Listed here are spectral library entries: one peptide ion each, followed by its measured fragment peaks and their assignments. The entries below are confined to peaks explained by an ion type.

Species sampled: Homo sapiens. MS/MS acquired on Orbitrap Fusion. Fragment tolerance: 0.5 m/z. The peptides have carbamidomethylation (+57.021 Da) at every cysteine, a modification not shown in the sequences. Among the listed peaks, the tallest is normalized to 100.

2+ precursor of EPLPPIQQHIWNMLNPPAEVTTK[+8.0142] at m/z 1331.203
322.09 7 b3-H2O+
357.18 14 y3+
456.13 11 y4+
585.26 9 y5+
629.20 6 b6-H2O+
753.33 14 y7+
754.21 6 y7+ isotope
832.37 12 y8-H2O+
849.42 7 b14++
850.43 100 y8+
851.39 45 y8+ isotope
964.49 17 y9+
965.41 6 y9+ isotope
1022.43 9 b9-H2O+
1040.46 6 b9+
1077.58 5 y10+
1135.55 10 b10-H2O+
1153.60 14 b10+
1154.56 7 b10+ isotope
1161.90 59 y20++
1436.57 5 b12-NH3+
1508.67 11 y13+
1509.68 8 y13+ isotope
1811.76 6 b15+
Reliability: 0.99

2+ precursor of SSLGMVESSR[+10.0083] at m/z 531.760
104.11 11 immonium M
147.00 26 a2+
175.08 20 b2+
185.15 26 y1+
270.13 15 b3-H2O+
288.12 9 b3+
341.18 11 y3-H2O+
359.17 19 y3+
488.25 33 y4+
489.28 9 y4+ isotope
587.30 46 y5+
588.27 15 y5+ isotope
718.26 22 y6+
719.26 10 y6+ isotope
775.29 100 y7+
776.30 44 y7+ isotope
888.37 22 y8+
889.34 13 y8+ isotope
Reliability: 0.99

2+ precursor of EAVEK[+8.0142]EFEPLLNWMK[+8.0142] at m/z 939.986
155.14 31 y1+
159.12 56 immonium W
173.13 20 a2+
183.11 24 b2-H2O+
201.12 79 b2+
282.12 21 b3-H2O+
286.16 37 y2+
300.14 29 b3+
429.19 17 b4+
472.28 34 y3+
534.50 10 b9++
569.28 13 y4-NH3+
586.33 45 y4+
587.30 14 y4+ isotope
676.34 28 b6-H2O+
694.36 27 b6+
695.38 12 b6+ isotope
699.38 26 y5+
841.37 14 b7+
892.51 11 y7-NH3+
909.54 100 y7+
910.48 53 y7+ isotope
931.14 19 p-H2O++
952.42 13 b8-H2O+
970.38 21 b8+
971.38 14 b8+ isotope
1020.50 13 y8-H2O+
1038.51 29 y8+
1039.53 20 y8+ isotope
1180.51 13 b10+
1181.54 10 b10+ isotope
1185.57 48 y9+
1186.55 36 y9+ isotope
1314.57 48 y10+
1315.59 45 y10+ isotope
1407.58 12 b12+
1408.61 12 b12+ isotope
1450.67 22 y11+
1451.67 20 y11+ isotope
1579.71 11 y12+
1580.67 12 y12+ isotope
Reliability: 0.99